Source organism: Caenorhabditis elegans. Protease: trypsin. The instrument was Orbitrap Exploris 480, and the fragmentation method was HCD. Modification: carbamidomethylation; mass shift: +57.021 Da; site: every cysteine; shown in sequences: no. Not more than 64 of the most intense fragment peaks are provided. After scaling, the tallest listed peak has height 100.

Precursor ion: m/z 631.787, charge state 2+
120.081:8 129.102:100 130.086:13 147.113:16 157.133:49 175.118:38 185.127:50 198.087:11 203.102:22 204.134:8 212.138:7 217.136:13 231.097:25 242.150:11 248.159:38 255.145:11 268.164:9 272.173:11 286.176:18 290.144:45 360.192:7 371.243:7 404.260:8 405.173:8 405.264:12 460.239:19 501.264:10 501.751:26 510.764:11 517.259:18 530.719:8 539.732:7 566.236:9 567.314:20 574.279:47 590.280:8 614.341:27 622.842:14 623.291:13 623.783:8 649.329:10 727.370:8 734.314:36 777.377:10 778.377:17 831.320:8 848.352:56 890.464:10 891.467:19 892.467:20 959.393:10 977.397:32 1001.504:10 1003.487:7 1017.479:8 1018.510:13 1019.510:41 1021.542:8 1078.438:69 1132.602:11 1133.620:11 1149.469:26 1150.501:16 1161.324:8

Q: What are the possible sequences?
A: LATENCGGPDTK (99%)

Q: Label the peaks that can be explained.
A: 129.102 y1-H2O, 130.086 y1-NH3, 147.113 y1, 157.133 a2, 185.127 b2, 203.102 internal-TE-CO, 231.097 internal-TE, 248.159 y2, 268.164 b3-H2O, 286.176 b3, 460.239 y4, 517.259 y5, 530.719 y10-H2O++, 539.732 y10++, 566.236 y11-H2O++, 574.279 y6, 734.314 y7, 831.320 y8-NH3, 848.352 y8, 959.393 y9-H2O, 977.397 y9, 1078.438 y10, 1149.469 y11

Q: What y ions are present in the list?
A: y1, y2, y4, y5, y6, y7, y8, y9, y10 and y11.

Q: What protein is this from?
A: Anaphase-promoting complex subunit 1 (apc-17, Q17883), residues 86 to 97.

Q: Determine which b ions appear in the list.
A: b2 and b3.

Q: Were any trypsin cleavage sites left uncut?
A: No.